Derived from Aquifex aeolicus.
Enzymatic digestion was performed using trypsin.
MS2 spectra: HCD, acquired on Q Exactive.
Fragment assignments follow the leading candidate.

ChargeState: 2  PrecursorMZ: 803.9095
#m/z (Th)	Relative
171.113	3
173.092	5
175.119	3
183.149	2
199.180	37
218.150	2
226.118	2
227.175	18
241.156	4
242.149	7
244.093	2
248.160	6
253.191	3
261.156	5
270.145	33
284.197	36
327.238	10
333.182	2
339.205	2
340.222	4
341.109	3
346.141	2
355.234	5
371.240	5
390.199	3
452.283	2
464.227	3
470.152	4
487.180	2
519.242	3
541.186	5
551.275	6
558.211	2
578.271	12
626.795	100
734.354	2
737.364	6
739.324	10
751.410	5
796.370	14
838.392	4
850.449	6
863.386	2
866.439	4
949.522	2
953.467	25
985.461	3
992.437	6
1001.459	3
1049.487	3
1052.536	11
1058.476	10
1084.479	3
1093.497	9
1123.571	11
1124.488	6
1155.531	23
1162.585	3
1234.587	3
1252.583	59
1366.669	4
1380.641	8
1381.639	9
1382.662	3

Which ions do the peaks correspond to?
261.16 is y3 | 390.20 is y4 | 519.24 is y5 | 739.32 is y7 | 838.39 is y8 | 1001.46 is y9 | 1058.48 is y10 | 1155.53 is y11 | 578.27 is y11^2 | 1252.58 is y12 | 626.80 is y12^2 | 1380.64 is y14 | 227.18 is b2 | 284.20 is b3 | 355.23 is b4 | 452.28 is b5 | 751.41 is b8-H2O | 199.18 is a2 | 327.24 is a4 | 171.11 is IG internal | 226.12 is GAP internal | 242.15 is IGA internal | 244.09 is EGG internal | 339.21 is IGAP internal | 1381.64 is y14 13C

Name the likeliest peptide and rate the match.
LIGAPPGYVGYEEGGK
Confidence in the match: 0.99
Competing matches: none close

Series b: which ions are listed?
b2, b3, b4 and b5.

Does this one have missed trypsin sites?
Count: 0.

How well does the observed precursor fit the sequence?
The deviation from the calculated m/z of 803.9092 is +0.4 ppm.

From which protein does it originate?
Chaperone protein ClpB (clpB, O67588), residues 767 to 782.